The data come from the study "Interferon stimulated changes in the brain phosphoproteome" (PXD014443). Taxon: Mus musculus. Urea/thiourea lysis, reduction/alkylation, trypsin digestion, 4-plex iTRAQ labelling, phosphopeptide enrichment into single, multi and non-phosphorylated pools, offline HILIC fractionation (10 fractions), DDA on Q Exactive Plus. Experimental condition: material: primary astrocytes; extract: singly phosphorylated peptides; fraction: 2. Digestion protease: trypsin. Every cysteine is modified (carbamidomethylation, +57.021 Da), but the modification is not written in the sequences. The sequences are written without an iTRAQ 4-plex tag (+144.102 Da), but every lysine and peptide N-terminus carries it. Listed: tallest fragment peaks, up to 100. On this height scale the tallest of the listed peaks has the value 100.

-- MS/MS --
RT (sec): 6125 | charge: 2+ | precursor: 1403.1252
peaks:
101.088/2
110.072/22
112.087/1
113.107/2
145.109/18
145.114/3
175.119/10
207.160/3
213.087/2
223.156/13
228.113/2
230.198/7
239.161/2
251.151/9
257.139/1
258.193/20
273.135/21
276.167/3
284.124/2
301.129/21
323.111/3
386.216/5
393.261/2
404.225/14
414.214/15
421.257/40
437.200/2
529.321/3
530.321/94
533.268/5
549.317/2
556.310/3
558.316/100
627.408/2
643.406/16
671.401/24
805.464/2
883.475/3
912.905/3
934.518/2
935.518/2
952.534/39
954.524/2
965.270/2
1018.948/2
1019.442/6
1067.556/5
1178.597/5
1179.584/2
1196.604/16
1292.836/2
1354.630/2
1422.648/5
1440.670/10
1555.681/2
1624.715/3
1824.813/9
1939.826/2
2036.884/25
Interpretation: IYHLPDAES[Phospho]DEDEDFKEQTR
Assignment confidence: 0.99
Modified residues: phosphorylation on S9
Formula: C112[13C]6H178N29[15N]2O46P
Theoretical neutral mass: 2804.2422 Da
Precursor mass error: -2.3 ppm
Cleavages seen: 15 of 19
Order not shown by the fragments: P5-D6, E8-D10, E11-D12
Peak assignments: 110.072: imm(H), 112.087: imm(R-17), 145.109: cleaved tag, 175.119: y1, 213.087: int(PD), 223.156: int(HL-28), 230.198: a1, 251.151: int(HL), 258.193: b1, 273.135: int(YH-28), 276.167: y2, 284.124: int(PDA), 301.129: int(YH), 386.216: y3-18, 393.261: a2, 404.225: y3, 414.214: int(YHL), 421.257: b2, 530.321: a3, 533.268: y4, 549.317: int(FKE), 558.316: b3, 643.406: a4, 671.401: b4, 805.464: y5, 883.475: b6, 912.905: y14-98^2+, 934.518: y6-18, 952.534: y6, 954.524: b7, 1018.948: y16-98^2+, 1067.556: y7, 1178.597: y8-18, 1179.584: y8-17, 1196.604: y8, 1440.670: y10, 1624.715: y12-98, 1824.813: y14-98, 1939.826: y15-98, 2036.884: y16-98